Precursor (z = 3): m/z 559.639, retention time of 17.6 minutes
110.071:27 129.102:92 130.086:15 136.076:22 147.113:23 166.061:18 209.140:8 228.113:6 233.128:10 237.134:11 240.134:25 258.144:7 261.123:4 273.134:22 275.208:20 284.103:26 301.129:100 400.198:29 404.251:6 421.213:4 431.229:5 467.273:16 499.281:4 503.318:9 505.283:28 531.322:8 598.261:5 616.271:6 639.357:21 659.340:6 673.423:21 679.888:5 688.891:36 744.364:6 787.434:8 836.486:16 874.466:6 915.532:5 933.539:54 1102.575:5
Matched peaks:
y1: 147.113
y2: 275.208
y3: 404.251
y4: 503.318
y6: 673.423
y7: 836.486
y8: 933.539
y8(2+): 467.273
y9(2+): 531.322
y11(2+): 639.357
y12(2+): 688.891
y13(3+): 505.283
b2: 301.129
b3: 400.198
b5: 616.271
b6: 744.364
b7(2+): 421.213
y1-H2O: 129.102
y1-NH3: 130.086
y8-H2O: 915.532
y12-H2O(2+): 679.888
b5-H2O: 598.261
a2: 273.134
internal HV-CO: 209.140
internal PY-CO: 233.128
internal HV: 237.134
internal EK-H2O: 240.134
internal EK: 258.144
internal PY: 261.123
internal PYGI: 431.229
internal PYGIVE: 659.340
immonium H: 110.071
immonium Y: 136.076
Match: YHVSEKPYGIVEKK
Chance of being right: 0.99
PTMs: none
Explained intensity: 90%
Backbone bonds with an ion: 11 of 13
Protein's organism: Homo sapiens
Observed mass: 1675.895 Da
Residues whose order the peaks leave open: S4-E5, G9-I10

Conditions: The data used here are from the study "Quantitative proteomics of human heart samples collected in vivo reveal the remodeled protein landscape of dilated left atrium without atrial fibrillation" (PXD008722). Sampled organism(s): Homo sapiens. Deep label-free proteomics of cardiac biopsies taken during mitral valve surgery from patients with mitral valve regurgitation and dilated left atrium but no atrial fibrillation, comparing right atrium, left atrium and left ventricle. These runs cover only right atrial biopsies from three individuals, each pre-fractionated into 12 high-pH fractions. Protein digestion was performed with trypsin. Note that the data were acquired on Q Exactive with HCD fragmentation.